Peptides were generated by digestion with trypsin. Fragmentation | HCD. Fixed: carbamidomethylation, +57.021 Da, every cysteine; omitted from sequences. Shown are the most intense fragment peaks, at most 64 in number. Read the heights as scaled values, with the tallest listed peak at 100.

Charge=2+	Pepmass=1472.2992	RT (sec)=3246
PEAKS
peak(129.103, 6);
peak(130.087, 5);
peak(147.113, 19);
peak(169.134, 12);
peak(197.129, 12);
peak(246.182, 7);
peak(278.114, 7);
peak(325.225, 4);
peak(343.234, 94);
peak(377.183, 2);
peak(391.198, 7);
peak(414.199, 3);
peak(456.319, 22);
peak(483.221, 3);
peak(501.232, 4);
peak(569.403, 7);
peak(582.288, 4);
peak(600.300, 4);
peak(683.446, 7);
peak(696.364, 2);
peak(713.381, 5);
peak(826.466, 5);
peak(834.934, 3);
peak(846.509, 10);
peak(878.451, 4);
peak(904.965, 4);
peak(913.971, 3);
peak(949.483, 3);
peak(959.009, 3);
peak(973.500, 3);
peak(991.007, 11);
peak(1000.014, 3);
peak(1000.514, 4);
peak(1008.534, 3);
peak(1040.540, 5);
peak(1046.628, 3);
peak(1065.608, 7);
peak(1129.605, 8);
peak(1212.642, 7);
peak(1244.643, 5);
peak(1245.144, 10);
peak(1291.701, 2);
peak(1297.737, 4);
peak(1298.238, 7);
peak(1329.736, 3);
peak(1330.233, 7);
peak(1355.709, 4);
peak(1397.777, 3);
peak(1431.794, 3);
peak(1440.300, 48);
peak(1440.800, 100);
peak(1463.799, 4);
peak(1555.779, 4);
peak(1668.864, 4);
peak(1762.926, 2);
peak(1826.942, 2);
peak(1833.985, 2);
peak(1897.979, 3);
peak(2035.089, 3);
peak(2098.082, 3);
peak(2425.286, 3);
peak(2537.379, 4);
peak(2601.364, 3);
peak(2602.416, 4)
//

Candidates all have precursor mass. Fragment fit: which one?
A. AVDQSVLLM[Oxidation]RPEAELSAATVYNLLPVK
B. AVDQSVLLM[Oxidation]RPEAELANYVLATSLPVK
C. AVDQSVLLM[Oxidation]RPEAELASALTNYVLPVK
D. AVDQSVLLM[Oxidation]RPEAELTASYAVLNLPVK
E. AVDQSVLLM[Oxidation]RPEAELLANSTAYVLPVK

Answer: A
In terms of matched b and y ions, the counts are 29 for A, 18 for B, 23 for C, 19 for D and 18 for E.

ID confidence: 0.99
Explained peaks: 1440.800 precursor-CH4SO 2+ isotope, 343.234 y3, 1440.300 precursor-CH4SO 2+, 456.319 y4, 147.113 y1, 169.134 int PV-CO, 197.129 int PV, 991.007 b19-H2O 2+, 1245.144 b23 2+ isotope, 846.509 y7, 1129.605 b10, 1298.238 y24-CH4SO 2+ isotope, 1065.608 b10-CH4SO, 683.446 y6, 569.403 y5, 246.182 y2, 1330.233 y24 2+ isotope, 278.114 int YN, 391.198 int YNL, 129.103 y1-H2O, 1244.643 b23 2+, 826.466 b8, 713.381 b7, 1040.540 b20-H2O 2+, 130.087 y1-NH3, 600.300 b6, 582.288 b6-H2O, 904.965 b17-H2O 2+, 325.225 y3-H2O, 1668.864 b15, 1355.709 b12, 878.451 b16 2+, 2537.379 b24-CH4SO, 501.232 b5, 1297.737 y24-CH4SO 2+, 1555.779 b14, 1000.514 b19 2+ isotope, 2098.082 b20, 483.221 b5-H2O, 414.199 b4, 949.483 b18 2+, 1897.979 b18, 834.934 b15 2+, 1329.736 y24 2+, 1046.628 y9, 1000.014 b19 2+, 2601.364 b24, 913.971 b17 2+, 973.500 b9, 1291.701 b12-CH4SO, 1833.985 b18-CH4SO, 1762.926 b17-CH4SO, 377.183 int VYN, 696.364 b7-NH3, 1826.942 b17